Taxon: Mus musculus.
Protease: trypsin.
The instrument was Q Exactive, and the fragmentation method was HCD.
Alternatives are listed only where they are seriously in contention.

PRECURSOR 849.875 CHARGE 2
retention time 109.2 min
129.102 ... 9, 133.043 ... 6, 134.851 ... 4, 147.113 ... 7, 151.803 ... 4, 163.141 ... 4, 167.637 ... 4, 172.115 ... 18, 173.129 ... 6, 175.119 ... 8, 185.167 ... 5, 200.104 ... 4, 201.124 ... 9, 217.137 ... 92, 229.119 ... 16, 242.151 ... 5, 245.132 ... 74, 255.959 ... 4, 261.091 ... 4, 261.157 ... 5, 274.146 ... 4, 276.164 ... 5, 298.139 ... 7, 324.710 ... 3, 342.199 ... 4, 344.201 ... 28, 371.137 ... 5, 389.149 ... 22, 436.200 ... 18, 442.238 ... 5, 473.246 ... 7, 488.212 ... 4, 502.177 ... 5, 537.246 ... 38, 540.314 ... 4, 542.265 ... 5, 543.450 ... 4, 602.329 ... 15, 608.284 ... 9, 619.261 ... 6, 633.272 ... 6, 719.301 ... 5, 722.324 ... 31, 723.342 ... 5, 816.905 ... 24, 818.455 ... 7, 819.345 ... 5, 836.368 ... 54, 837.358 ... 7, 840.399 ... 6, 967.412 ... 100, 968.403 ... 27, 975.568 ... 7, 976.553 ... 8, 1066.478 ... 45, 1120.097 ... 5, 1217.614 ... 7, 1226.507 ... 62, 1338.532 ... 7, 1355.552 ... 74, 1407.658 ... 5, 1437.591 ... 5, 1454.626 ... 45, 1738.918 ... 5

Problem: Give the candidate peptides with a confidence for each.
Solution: MIVEC[Carbamidomethyl]VMNNATC[Carbamidomethyl]TR
ID confidence: confident

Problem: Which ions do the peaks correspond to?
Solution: [(133.043, "C(cam) immonium"), (175.119, "y1"), (201.124, "int(VE-28)"), (217.137, "a2"), (229.119, "int(VE)"), (245.132, "b2"), (276.164, "y2"), (344.201, "b3"), (371.137, "int(VEC[Carbamidomethyl]-18)"), (389.149, "int(VEC[Carbamidomethyl])"), (436.200, "y3"), (473.246, "b4"), (537.246, "y4"), (608.284, "y5"), (633.272, "b5"), (719.301, "y12-17^2+"), (722.324, "y6"), (819.345, "y7-17"), (836.368, "y7"), (967.412, "y8"), (1066.478, "y9"), (1226.507, "y10"), (1338.532, "y11-17"), (1355.552, "y11"), (1437.591, "y12-17"), (1454.626, "y12")]

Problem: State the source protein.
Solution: Fatty acid-binding protein 5 (Fabp5, Q05816), residues 116 to 129.

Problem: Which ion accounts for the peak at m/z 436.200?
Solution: The m/z 436.200 peak is y3, meaning the last 3 residues (CTR), charge 1+.

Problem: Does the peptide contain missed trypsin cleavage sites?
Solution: None.

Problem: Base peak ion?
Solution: The ion observed at m/z 967.412 is y8. It represents the last 8 residues (MNNATCTR), charge 1+.